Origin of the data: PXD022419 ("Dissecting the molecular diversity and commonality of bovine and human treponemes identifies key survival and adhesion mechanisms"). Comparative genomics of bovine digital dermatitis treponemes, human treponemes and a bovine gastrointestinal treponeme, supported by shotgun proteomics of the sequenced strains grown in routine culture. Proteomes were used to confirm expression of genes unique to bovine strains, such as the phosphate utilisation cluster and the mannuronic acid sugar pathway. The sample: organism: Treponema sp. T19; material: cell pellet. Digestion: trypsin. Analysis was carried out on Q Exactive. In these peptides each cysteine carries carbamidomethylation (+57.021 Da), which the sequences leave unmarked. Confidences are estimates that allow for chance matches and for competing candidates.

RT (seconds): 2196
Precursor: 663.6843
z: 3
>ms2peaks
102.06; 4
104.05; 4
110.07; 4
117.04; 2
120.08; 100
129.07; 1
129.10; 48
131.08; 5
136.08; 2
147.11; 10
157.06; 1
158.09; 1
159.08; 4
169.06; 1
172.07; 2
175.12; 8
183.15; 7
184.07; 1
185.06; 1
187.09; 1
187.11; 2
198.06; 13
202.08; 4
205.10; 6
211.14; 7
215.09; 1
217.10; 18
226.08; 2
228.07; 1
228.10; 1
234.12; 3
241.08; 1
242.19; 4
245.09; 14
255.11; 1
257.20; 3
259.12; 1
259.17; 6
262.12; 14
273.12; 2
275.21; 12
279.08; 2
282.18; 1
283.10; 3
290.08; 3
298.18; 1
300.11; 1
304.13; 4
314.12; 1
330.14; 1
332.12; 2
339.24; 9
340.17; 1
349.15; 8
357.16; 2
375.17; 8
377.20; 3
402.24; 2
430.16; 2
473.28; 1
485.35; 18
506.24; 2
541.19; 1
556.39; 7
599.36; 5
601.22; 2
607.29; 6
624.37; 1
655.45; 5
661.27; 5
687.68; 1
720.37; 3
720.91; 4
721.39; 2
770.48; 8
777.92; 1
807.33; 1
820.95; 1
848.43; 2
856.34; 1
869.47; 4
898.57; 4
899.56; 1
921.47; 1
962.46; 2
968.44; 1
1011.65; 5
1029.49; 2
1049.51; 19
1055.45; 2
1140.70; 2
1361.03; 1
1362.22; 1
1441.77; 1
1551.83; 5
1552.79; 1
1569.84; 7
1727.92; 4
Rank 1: FNSAEGNEELKDVAPLKK, probability 0.99
Mods: none; Precursor mass error: +4.8 ppm; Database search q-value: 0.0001; Observed mass: 1988.031 Da; Order not shown by the fragments: F1-N2, G6-E8, P15-L16
Explained peaks: immonium E at 102.06, immonium F at 120.08, y1-H2O at 129.10, int(SA-CO) at 131.08, y1 at 147.11, int(SA) at 159.08, int(GN) at 172.07, int(PL-CO) at 183.15, int(NS-H2O) at 184.07, int(NS) at 202.08, int(PL) at 211.14, a2 at 234.12, int(LK) at 242.19, b2-NH3 at 245.09, int(NSA-H2O) at 255.11, y2-H2O at 257.20, b2 at 262.12, int(NSA) at 273.12, y2 at 275.21, b3-NH3 at 332.12, int(PLK) at 339.24, b3 at 349.15, y4 at 485.35, y5 at 556.39, y6 at 655.45, y13²⁺ at 720.91, y7 at 770.48, y15²⁺ at 820.95, y8 at 898.57, y9 at 1011.65, y10 at 1140.70, y14-H2O at 1551.83, y14 at 1569.84, y16 at 1727.92